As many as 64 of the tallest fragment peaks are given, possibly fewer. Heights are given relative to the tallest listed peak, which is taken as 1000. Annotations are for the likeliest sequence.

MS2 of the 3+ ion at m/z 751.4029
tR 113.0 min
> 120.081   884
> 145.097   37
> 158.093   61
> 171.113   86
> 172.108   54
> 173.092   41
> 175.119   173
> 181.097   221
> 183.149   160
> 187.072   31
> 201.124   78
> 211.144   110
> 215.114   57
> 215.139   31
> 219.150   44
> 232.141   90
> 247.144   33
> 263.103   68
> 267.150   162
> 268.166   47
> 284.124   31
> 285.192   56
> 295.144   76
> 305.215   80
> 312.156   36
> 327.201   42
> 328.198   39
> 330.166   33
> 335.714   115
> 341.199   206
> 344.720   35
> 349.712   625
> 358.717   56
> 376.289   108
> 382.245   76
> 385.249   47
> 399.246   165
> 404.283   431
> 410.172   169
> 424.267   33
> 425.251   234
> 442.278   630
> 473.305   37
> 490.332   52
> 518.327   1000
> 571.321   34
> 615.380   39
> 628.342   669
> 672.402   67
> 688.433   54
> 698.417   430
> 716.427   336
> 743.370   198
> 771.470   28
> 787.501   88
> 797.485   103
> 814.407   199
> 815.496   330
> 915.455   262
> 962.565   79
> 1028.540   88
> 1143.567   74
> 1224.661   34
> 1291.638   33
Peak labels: 120.081 = imm F, 145.097 = internal-TA-CO, 158.093 = y(1)-NH3, 171.113 = internal-LG, 173.092 = internal-TA, 175.119 = y(1), 183.149 = internal-PL-CO, 187.072 = internal-AD, 201.124 = internal-TV, 211.144 = internal-PL, 215.114 = y(2)-NH3, 215.139 = internal-IT, 219.150 = internal-VF-CO, 232.141 = y(2), 247.144 = internal-VF, 263.103 = internal-FD, 267.150 = internal-FF-CO, 268.166 = internal-PLG, 284.124 = internal-GEP, 295.144 = internal-FF, 305.215 = intact tag, 312.156 = internal-DIT-H2O, 328.198 = y(3)-NH3, 330.166 = internal-DIT, 376.289 = a(1), 404.283 = b(1), 410.172 = internal-FFD, 424.267 = y(4)-H2O, 425.251 = y(4)-NH3, 442.278 = y(4), 490.332 = a(2), 518.327 = b(2), 571.321 = y(5), 615.380 = b(3), 628.342 = y(6), 688.433 = a(4), 698.417 = b(4)-H2O, 716.427 = b(4), 743.370 = y(7), 787.501 = a(5), 797.485 = b(5)-H2O, 814.407 = y(8), 815.496 = b(5), 915.455 = y(9), 962.565 = b(6), 1028.540 = y(10), 1143.567 = y(11), 1224.661 = b(8)
Call: (tmtpro)-VNPTVFFDITADGEPLGR
Chance of being right: 0.99
Modified residues: a TMTpro tag on the N-terminus
Formula: C96[13C]7H159N23[15N]2O31
Theoretical neutral mass: 2251.1809 Da
Precursor mass error: +2.6 ppm
Share of listed intensity explained: 81%
Bonds covered: 16 of 17

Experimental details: The sample was prepared from Rattus norvegicus. Recorded for this sample: material: whole brain. For digestion, trypsin was used. Measured on Orbitrap Fusion (HCD).